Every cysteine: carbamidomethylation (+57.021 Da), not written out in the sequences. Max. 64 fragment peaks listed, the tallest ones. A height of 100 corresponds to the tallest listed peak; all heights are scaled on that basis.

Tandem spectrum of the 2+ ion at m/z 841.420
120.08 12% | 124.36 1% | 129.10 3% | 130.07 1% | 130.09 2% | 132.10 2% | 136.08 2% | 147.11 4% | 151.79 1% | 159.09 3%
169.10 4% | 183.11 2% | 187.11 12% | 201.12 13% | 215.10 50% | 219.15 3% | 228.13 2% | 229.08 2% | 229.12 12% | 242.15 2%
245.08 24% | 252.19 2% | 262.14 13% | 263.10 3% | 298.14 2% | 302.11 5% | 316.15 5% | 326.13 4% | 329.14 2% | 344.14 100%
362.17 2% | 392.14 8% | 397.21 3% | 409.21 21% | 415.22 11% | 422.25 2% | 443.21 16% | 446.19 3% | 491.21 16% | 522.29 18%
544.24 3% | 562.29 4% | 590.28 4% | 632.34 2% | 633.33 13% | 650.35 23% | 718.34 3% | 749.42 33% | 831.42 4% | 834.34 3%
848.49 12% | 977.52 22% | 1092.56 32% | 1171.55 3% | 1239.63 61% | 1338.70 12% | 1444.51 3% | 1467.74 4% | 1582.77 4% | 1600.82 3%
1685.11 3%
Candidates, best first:
1) VDEVFDEVVQIFDK (confidence 99%)
PTMs: none; Molecular formula: C77H116N16O26; Intensity explained: 90%; Protein match: UMP-CMP kinase (CMPK1, P30085); Protein positions: 181-194; Neutral mass: 1680.825 Da
Labelled peaks: 120.08: Imm-F, 129.10: y1-H2O, 130.09: y1-NH3, 147.11: y1, 187.11: a2, 201.12: int(EV-CO), 215.10: b2, 228.13: int(VQ), 229.12: int(EV), 242.15: int(QI), 245.08: int(DE), 262.14: y2, 263.10: int(FD), 316.15: a3, 326.13: b3-H2O, 344.14: b3, 362.17: int(VFD), 392.14: int(FDE), 409.21: y3, 415.22: a4, 443.21: b4, 491.21: int(DEVF), 522.29: y4, 562.29: a5, 590.28: b5, 632.34: y5-H2O, 633.33: y5-NH3, 650.35: y5, 749.42: y6, 834.34: b7, 848.49: y7, 977.52: y8, 1092.56: y9, 1239.63: y10, 1338.70: y11, 1467.74: y12, 1582.77: y13

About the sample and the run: Sample from Homo sapiens. Experimental condition: run type: fraction series; strain: Hep3B; material: cells; health: hepatocellular carcinoma; method: Q Exactive, data-dependent LC-MS/MS; fraction: fraction 5. Precursor fragmentation: HCD.